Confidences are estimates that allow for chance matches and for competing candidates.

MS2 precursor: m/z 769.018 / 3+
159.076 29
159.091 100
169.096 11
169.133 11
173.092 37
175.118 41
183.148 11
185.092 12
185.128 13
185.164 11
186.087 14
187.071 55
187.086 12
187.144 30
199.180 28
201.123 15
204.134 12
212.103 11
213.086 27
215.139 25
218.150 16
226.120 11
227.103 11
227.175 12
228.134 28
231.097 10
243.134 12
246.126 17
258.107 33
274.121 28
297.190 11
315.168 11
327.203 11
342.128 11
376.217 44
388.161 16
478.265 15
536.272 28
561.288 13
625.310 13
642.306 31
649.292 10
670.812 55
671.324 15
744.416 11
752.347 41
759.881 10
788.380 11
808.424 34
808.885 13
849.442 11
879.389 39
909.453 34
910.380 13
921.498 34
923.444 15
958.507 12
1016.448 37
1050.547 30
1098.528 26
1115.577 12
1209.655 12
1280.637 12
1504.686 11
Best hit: DGGWC[Carbamidomethyl]IIYGPGLHGTC[Carbamidomethyl]PDTTK
Conf.: fairly high, 90%
Matched intensity: 24%
Source protein: Apple domain-containing protein (PANT1444_LOCUS3130, A0A7S0E404)
Peak assignments: 561.288 is y5; 879.389 is y8; 1016.448 is y9; 642.306 is y12++; 670.812 is y13++; 752.347 is y14++; 808.885 is y15++; 212.103 is int. GPG; 159.091 is imm. W

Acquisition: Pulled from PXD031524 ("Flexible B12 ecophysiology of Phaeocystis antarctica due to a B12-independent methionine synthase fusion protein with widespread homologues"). Organism: Phaeocystis antarctica. The protein sample was treated with trypsin for digestion. Mass spectrometer used: Q Exactive.